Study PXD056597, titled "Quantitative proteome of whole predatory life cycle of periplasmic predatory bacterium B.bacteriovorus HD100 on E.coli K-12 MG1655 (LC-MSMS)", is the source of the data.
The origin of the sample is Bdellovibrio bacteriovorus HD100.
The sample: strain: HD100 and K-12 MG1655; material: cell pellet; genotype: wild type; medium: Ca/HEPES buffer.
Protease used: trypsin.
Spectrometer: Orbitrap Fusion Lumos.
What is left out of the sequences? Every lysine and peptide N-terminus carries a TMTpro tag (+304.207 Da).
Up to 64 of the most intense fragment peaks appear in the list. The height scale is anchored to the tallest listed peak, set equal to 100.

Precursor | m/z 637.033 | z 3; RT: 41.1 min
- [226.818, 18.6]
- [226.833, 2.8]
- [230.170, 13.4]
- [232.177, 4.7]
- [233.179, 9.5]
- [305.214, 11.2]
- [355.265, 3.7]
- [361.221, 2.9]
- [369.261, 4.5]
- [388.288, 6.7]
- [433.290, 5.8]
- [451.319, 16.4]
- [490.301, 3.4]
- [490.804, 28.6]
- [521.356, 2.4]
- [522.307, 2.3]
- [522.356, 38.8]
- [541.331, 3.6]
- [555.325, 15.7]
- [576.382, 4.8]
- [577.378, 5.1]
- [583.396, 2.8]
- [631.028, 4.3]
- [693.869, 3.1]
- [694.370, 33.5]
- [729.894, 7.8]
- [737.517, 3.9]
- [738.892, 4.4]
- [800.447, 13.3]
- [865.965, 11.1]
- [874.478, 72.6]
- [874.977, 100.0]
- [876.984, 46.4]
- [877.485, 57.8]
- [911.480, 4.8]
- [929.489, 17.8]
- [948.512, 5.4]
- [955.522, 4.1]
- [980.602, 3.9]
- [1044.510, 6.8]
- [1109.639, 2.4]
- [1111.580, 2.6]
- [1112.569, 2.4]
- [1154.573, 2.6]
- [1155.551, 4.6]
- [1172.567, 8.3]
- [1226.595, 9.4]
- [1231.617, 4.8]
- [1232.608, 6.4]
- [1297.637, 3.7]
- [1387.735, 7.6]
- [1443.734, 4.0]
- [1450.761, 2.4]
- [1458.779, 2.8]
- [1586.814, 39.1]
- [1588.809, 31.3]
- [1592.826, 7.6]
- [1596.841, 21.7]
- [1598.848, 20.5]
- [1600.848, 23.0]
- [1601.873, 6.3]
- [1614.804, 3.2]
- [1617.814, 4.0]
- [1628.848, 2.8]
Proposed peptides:
  KQDEYDAK - 0.99
PTMs: only the fixed ones | Matched intensity: 29% | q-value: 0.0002 | Order not fixed by the main ion series: Y5-D6
Labelled peaks:
305.214	tag ion
369.261	b1^2+
433.290	b2^2+
451.319	y1
490.804	b3^2+
522.356	y2
555.325	b4^2+
631.028	parent-H2O^3+
694.370	b6^2+
729.894	b7^2+
737.517	b1
800.447	y4
911.480	y5-H2O
929.489	y5
980.602	b3
1044.510	y6
1109.639	b4
1154.573	y7-H2O
1155.551	y7-NH3
1172.567	y7
1387.735	b6
1458.779	b7